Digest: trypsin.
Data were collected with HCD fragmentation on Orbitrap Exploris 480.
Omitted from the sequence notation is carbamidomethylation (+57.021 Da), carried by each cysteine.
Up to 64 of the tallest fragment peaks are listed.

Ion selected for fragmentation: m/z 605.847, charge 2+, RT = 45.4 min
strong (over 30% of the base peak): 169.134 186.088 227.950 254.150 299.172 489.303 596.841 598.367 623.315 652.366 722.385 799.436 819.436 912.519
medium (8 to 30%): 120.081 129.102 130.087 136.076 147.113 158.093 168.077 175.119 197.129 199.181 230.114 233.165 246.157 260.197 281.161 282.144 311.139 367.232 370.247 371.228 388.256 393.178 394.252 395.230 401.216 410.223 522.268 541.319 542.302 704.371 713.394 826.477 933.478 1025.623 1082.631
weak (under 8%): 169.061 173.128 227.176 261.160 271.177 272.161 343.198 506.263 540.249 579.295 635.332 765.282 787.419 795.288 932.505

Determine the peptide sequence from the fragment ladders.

The neutral mass is 1209.679 Da for the 2+ precursor at m/z 605.847.

With water plus a proton (19.018) as the starting point, the y ladder from the C-terminus reads:
y1 147.113: +128.095 = K
y2 260.197: +113.084 = L/I
y3 388.256: +128.059 = Q
y4 489.303: +101.047 = T
y5 652.366: +163.063 = Y
y6 799.436: +147.070 = F
y7 912.519: +113.083 = L/I
y9 1082.631: +170.112 = a gap (could be A + V, or G + L/I, in either order)
What is left from the last y ion to MH+: 128.06 = Q

Starting from a proton (1.007), the b series reads from the N-terminus:
b2 186.088: +185.081 = a gap (could be A + N, or G + Q, in either order)
b3 299.172: +113.084 = L/I
b? 722.385: +423.213 = a gap (residues unknown)

The complement of y 1082.631 lies 57.03 from b 186.088: G

The peptide comes out as QGILFYTQLK, calculated mass 1209.676 Da. The steps do not tell L from I, so the letters chosen there are not shown by the ladders.

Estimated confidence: very strong, 99%
Ion assignments: 120.081 -> immonium F, 129.102 -> y1-H2O, 130.087 -> y1-NH3, 136.076 -> immonium Y, 147.113 -> y1, 158.093 -> a2, 168.077 -> b2-H2O, 169.061 -> b2-NH3, 186.088 -> b2, 199.181 -> internal-IL-CO, 227.176 -> internal-IL, 230.114 -> internal-TQ, 233.165 -> internal-LF-CO, 260.197 -> y2, 261.160 -> internal-LF, 271.177 -> a3, 281.161 -> b3-H2O, 282.144 -> b3-NH3, 299.172 -> b3, 311.139 -> internal-FY, 343.198 -> internal-TQL, 370.247 -> y3-H2O, 371.228 -> y3-NH3, 388.256 -> y3, 393.178 -> internal-YTQ, 395.230 -> b4-NH3, 489.303 -> y4, 506.263 -> internal-YTQL, 540.249 -> internal-FYTQ, 541.319 -> b5-H2O, 542.302 -> b5-NH3, 596.841 -> p-H2O^2+, 652.366 -> y5, 704.371 -> b6-H2O, 722.385 -> b6, 799.436 -> y6, 912.519 -> y7, 933.478 -> b8-H2O, 1082.631 -> y9